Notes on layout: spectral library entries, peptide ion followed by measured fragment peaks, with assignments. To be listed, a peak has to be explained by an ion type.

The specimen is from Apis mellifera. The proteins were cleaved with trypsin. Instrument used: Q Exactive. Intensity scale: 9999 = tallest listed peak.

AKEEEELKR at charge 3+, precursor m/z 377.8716
1) 158.092 1611 (y1-NH3)
2) 175.119 9999 (y1)
3) 208.653 1056 (y3++)
4) 264.168 971 (y4-H2O++)
5) 286.186 867 (y2-NH3)
6) 303.214 4677 (y2)
7) 328.690 1012 (y5-H2O++)
8) 393.216 1450 (y6-H2O++)
9) 398.286 937 (y3-H2O)
10) 416.298 4935 (y3)
11) 545.340 3851 (y4)
12) 656.370 1836 (y5-H2O)
13) 674.383 5798 (y5)
14) 914.458 4596 (y7-H2O)
15) 932.464 2125 (y7)
16) 1043.532 1753 (y8-NH3)
Certainty: confident, 99%

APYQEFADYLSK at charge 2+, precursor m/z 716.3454
1) 120.081 3481 (immonium F)
2) 129.102 5341 (y1-H2O)
3) 130.086 1932 (y1-NH3)
4) 136.076 9999 (immonium Y)
5) 141.102 1641 (a2)
6) 147.112 2820 (y1)
7) 169.097 2352 (b2)
8) 234.144 1562 (y2)
9) 389.183 885 (int(PYQ))
10) 510.289 941 (y4)
11) 696.346 786 (y6)
12) 843.426 1002 (y7)
13) 972.465 1377 (y8)
14) 1083.501 1216 (y9-NH3)
Certainty: confident, 99%

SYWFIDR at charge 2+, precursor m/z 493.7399
1) 120.081 2829 (immonium F)
2) 136.076 2607 (immonium Y)
3) 158.093 395 (y1-NH3)
4) 159.092 4321 (immonium W)
5) 175.119 4085 (y1)
6) 223.107 9999 (a2)
7) 290.145 414 (y2)
8) 306.159 625 (int(WF-CO))
9) 334.156 431 (int(WF))
10) 403.230 1812 (y3)
11) 550.300 5615 (y4)
12) 736.374 9181 (y5)
Certainty: confident, 99%